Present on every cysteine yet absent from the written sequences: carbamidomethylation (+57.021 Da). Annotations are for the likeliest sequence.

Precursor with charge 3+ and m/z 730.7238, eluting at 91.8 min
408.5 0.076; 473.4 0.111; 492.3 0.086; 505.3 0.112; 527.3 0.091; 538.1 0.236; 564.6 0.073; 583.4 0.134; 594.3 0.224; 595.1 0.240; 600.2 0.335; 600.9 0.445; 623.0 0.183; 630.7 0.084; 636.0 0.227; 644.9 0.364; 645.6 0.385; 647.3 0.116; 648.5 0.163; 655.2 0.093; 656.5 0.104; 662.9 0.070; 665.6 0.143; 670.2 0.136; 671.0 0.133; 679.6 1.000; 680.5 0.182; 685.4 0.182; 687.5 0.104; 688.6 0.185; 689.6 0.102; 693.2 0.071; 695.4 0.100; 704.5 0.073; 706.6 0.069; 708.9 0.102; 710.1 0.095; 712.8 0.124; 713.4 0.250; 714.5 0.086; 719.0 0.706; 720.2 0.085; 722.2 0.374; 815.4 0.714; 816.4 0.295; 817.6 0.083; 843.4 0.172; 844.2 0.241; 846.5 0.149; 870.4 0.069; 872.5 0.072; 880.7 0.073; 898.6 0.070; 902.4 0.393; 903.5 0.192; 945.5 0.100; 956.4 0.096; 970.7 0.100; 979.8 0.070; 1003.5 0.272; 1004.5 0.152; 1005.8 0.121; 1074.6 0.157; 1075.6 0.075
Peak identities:
m/z 505.3: y5
m/z 815.4: y8
m/z 408.5: y8++
m/z 902.4: y9
m/z 1003.5: y10
m/z 970.7: y19++
m/z 492.3: b4
m/z 846.5: b8
m/z 945.5: b9
m/z 473.4: b9++
m/z 1074.6: b10
m/z 538.1: b10++
m/z 594.3: b11++
m/z 644.9: b12++
m/z 688.6: b13++
m/z 843.4: b16++
m/z 636.0: b12-H2O++
m/z 679.6: b13-H2O++
m/z 816.4: y8 isotope
m/z 903.5: y9 isotope
m/z 1004.5: y10 isotope
m/z 1075.6: b10 isotope
Suggested sequence: HIQIPSGIVEITSPNVGTDGR [high, 99%]
Elemental formula: C94H156N28O32 | Monoisotopic mass: 2189.1440 Da | Mass error: +2.5 ppm | Bonds covered: 9 of 20 | Precursor neutral mass: 2189.150 Da | Specificity: one end was not made by the enzyme | Residues whose order the peaks leave open: H1-I2, Q3-I4, P5-I8, P14-V16, G17-R21

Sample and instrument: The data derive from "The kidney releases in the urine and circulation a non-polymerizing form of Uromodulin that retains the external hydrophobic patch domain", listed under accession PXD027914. The sample was taken from Homo sapiens. Cleavage enzyme: chymotrypsin. Tandem mass spectra were obtained by CID. Fragment m/z values are accurate only to about 0.5.